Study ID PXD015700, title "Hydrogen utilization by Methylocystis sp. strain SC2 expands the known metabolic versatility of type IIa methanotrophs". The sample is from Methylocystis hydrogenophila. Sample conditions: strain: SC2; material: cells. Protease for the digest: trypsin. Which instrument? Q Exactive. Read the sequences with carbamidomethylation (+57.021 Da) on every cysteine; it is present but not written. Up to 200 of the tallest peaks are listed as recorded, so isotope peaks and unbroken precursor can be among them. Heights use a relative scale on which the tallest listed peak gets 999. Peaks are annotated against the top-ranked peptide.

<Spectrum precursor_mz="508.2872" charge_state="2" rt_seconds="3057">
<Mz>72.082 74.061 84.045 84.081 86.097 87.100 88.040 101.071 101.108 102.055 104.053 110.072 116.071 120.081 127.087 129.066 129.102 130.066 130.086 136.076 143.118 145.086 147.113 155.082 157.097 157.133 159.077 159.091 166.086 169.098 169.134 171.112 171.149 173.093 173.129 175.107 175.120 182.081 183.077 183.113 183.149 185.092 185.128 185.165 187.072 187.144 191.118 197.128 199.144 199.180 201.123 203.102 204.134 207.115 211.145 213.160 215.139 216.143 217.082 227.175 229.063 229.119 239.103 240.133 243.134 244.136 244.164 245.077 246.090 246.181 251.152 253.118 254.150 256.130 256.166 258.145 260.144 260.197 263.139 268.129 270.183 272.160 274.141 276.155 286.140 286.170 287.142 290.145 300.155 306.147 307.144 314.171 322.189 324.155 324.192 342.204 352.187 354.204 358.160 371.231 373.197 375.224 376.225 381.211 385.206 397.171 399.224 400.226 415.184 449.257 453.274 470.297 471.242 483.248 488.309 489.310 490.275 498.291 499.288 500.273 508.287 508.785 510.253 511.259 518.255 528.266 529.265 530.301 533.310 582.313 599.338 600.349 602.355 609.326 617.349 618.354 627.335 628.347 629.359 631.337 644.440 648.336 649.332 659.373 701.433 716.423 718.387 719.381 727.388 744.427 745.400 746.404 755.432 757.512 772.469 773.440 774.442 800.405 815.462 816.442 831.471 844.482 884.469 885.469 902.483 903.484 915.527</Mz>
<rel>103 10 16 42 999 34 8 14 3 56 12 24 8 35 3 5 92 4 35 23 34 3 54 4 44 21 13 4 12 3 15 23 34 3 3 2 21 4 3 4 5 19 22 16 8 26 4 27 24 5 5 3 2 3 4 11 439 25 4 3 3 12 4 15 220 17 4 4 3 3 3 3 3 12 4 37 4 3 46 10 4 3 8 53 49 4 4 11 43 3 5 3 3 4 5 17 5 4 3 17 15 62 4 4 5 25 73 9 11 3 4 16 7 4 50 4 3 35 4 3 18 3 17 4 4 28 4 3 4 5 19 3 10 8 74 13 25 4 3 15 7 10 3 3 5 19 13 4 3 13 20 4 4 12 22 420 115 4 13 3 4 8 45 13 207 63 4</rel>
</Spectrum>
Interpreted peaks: immonium L/I 86.097; a2 215.139; y7 773.440; b2 243.134; y8 902.483; y7 iso1 774.442; immonium V 72.082; y1-H2O 129.102; y5 617.349; b4 399.224; y8 iso1 903.484; y3 375.224; immonium E 102.055; y1 147.113; y2 276.155; y4 488.309; int. EGV 286.140; y8-H2O 884.469; int. GV 157.097; b3 300.155; immonium K-NH3 84.081; y2-H2O 258.145; y1-NH3 130.086; immonium L/I iso1 87.100; b5 528.266; a2 iso1 216.143; y6 716.423; y5-H2O 599.338; precursor^2 508.287; b2 iso1 244.136; a4 371.231; b5-H2O 510.253; int. VEL 342.204; immonium E-H2O 84.045; y4-H2O 470.297; int. LV-CO 185.165; y5 iso1 618.354; y8-H2O iso1 885.469; int. EG-CO 159.077; int. VE 229.119; int. EGVE 415.184; int. LV 213.160; int. EGV-H2O 268.129; b4 iso1 400.226; int. EG 187.072; int. ELVE 471.242; int. VE-CO 201.123; int. VEL-H2O 324.192; b5-H2O iso1 511.259; y3 iso1 376.225; int. EGV iso1 287.142; y4 iso1 489.310; b5 iso1 529.265; b4-H2O 381.211; y7-H2O 755.432; a3 272.160; precursor^2 iso1 508.785; a5 500.273; immonium K 101.108
Best hit: IEGVELVEK
Confidence: confident
PTMs: none
Chemical formula: C45H78N10O16
Calculated mass: 1014.5597 Da
Error: +0.1 ppm
Explained intensity: 79%
Bond coverage: 8 of 8
Neutral mass: 1014.560 Da
Order taken from the database: none
Probable co-eluting peptide: TTAILLDDR, charge 2, m/z 509.28; its peaks: y1 175.120; b2 203.102; b3 274.141; y2 290.145; y4 518.255; y5 631.337; y6 744.427; y7 815.462